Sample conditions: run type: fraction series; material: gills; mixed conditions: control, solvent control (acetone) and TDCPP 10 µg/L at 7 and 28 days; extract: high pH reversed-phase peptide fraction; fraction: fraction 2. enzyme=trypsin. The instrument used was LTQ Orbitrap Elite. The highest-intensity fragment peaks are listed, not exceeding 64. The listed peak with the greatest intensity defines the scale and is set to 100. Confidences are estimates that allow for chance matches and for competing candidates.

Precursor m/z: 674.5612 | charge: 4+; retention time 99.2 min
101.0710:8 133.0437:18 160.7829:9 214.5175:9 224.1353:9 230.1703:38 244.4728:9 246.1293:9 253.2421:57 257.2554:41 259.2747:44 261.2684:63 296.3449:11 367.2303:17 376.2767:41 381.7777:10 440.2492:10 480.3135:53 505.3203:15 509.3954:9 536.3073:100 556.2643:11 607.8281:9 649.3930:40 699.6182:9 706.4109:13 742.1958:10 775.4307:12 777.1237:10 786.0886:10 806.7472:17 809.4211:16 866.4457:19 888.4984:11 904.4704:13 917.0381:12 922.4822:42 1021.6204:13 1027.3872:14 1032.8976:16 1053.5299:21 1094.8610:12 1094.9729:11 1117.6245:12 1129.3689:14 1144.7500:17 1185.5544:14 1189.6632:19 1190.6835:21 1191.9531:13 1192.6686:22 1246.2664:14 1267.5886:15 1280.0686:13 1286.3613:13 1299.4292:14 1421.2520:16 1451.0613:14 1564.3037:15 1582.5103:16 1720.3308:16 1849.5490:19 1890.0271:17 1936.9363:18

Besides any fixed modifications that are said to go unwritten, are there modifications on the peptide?
Yes, the peptide has a TMT 6/10/11-plex tag on the N-terminus, carbamidomethylation on C8, carbamidomethylation on C15, carbamidomethylation on C17 and a TMT 6/10/11-plex tag on K18.

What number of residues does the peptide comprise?
18 residues in total.

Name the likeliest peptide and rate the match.
[TMT6plex]-HLPESEMC[Carbamidomethyl]TEEEQGC[Carbamidomethyl]IC[Carbamidomethyl]K[TMT6plex]
Certainty: almost certain

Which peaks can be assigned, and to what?
376.2767,y1
536.3073,y2
649.3930,y3
809.4211,y4
866.4457,y5
367.2303,b1
480.3135,b2
706.4109,b4
922.4822,b6
1053.5299,b7
775.4307,b5-18
904.4704,b6-18
101.0710,imm(Q)
133.0437,imm(C(cam))
230.1703,intact tag

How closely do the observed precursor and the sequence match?
Against the calculated m/z of 674.5614, the error is -0.2 ppm.